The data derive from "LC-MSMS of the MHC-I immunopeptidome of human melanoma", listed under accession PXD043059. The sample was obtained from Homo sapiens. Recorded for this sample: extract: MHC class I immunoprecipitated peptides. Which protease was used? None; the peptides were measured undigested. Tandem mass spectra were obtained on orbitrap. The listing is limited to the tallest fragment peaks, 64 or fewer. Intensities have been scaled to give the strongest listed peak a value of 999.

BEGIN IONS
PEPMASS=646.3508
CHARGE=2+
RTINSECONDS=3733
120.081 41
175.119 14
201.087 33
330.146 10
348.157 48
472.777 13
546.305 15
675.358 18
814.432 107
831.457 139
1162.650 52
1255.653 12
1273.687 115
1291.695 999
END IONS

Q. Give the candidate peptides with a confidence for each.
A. EAFLPAFQRGR
Reliability: secure, 99%

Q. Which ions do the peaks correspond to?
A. 175.12 y(1), 831.46 y(7), 472.78 y(8)^2+, 546.31 y(9)^2+, 1162.65 y(10), 201.09 b(2), 348.16 b(3), 814.43 y(7)-17, 330.15 b(3)-18, 1291.70 precursor, 120.08 Imm-F

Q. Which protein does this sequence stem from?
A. Vacuolar protein sorting-associated protein 37D (VPS37D, Q86XT2), residues 145 to 155.

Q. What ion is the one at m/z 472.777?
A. The signal at m/z 472.777 is annotated y(8)^2+: the last 8 residues (LPAFQRGR), charge 2+.

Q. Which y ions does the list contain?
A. y1, y7, y8, y9 and y10.

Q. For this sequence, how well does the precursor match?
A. We calculate m/z 646.3489, so the error is +2.9 ppm.